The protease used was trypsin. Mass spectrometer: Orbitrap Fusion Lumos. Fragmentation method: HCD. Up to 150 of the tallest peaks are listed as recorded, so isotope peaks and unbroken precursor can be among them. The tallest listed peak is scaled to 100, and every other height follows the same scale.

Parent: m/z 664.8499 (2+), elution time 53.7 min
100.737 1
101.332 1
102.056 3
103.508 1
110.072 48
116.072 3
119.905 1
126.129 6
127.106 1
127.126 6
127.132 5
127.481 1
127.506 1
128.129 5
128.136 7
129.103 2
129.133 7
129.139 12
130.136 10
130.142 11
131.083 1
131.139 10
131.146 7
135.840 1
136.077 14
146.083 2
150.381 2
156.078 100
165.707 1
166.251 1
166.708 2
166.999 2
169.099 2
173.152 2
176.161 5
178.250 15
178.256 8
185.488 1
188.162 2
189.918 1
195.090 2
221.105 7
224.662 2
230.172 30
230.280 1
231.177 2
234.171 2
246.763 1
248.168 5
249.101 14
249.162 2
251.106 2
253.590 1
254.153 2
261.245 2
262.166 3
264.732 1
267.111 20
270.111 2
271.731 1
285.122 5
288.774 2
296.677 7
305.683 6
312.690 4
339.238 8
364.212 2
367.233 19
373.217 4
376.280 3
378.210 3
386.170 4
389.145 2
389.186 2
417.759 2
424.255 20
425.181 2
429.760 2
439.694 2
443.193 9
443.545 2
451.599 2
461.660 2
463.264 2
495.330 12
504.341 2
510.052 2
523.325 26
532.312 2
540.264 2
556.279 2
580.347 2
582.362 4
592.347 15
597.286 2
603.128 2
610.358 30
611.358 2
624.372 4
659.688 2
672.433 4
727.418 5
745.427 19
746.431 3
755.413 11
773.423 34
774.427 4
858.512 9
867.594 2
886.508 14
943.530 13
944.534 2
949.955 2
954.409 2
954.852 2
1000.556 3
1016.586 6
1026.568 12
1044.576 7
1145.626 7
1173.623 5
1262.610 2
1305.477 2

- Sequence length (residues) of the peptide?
  The peptide is 10 residues long.

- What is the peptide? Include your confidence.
  1. (tmt)-HGVSYIGTEH (99%)

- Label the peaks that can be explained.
  102.056 imm E, 110.072 imm H, 126.129 reporter ion, 127.126 reporter ion, 127.132 reporter ion, 128.129 reporter ion, 128.136 reporter ion, 129.133 reporter ion, 129.139 reporter ion, 130.136 reporter ion, 130.142 reporter ion, 131.139 reporter ion, 131.146 reporter ion, 136.077 imm Y, 156.078 y1, 230.172 whole tag, 231.177 whole tag isotope, 251.106 SY internal, 267.111 y2-H2O, 285.122 y2, 339.238 a1, 367.233 b1, 378.210 b5-H2O++, 386.170 y3, 424.255 b2, 425.181 y4-H2O, 443.193 y4, 463.264 b7-H2O++, 495.330 a3, 523.325 b3, 556.279 y5, 582.362 a4, 592.347 b4-H2O, 610.358 b4, 611.358 b4 isotope, 745.427 a5, 746.431 a5 isotope, 755.413 b5-H2O, 773.423 b5, 774.427 b5 isotope, 858.512 a6, 886.508 b6, 943.530 b7, 944.534 b7 isotope, 1016.586 a8, 1026.568 b8-H2O, 1044.576 b8, 1145.626 a9, 1173.623 b9

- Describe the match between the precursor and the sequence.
  Taking 664.8435 as the calculated m/z, the error equals +9.7 ppm.